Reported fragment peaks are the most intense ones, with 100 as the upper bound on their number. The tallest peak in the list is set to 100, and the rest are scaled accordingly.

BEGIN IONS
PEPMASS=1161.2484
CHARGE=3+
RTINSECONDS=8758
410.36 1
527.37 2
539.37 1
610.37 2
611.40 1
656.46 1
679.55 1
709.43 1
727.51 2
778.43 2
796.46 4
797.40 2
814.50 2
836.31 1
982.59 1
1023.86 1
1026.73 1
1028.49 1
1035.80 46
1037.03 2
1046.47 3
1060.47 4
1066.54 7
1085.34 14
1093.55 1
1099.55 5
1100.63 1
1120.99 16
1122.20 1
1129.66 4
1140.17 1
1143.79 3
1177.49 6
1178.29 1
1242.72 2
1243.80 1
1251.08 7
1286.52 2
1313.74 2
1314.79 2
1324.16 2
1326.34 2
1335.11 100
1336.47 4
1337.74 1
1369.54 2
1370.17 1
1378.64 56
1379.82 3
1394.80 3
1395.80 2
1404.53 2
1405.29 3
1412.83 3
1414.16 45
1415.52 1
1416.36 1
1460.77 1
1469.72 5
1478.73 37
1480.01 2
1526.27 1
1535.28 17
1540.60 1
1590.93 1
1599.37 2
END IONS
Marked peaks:
ion	m/z
y15++	1035.80
y16++ +V	1085.34
y17++ +A	1120.99
y18++ +L	1177.49
y19++ +F	1251.08
y20++ +A	1286.52
y21++ +P	1335.11
y22++ +S	1378.64
y23++ +A	1414.16
y26+++ +QLE	1066.54
y27+++ +V	1099.55
b8	814.50
b11 +PAF	1129.66
b12 +L	1242.72
b13 +A	1313.74
b14 +V	1412.83
b8-H2O	796.46
b8-H2O isotope	797.40
b12 isotope	1243.80
b13 isotope	1314.79
ID: VSVQLEASPAFLAVPEK[TMT6plex]EQETYC[Carbamidomethyl]IC[Carbamidomethyl]GNGR (confidence 99%)
Monoisotopic mass: 3480.7220 Da; Error: +0.4 ppm; Share of listed intensity explained: 71%; Cleavages seen: 11 of 28; Species: Bos taurus; Stretches of unproven order: V1-S2, Q4-E6, P15-R29

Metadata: Taxonomy: Mus musculus. Recorded for this sample: strain: NIH3T3; material: cell lysate; extract: biotinylated 20(S)-hydroxycholesterol probe pulldown; method: TMT6plex labelling, real-time search. The proteins underwent trypsin digestion. Fragmentation | CID. Low-resolution MS/MS; allow 0.5 m/z on fragment masses.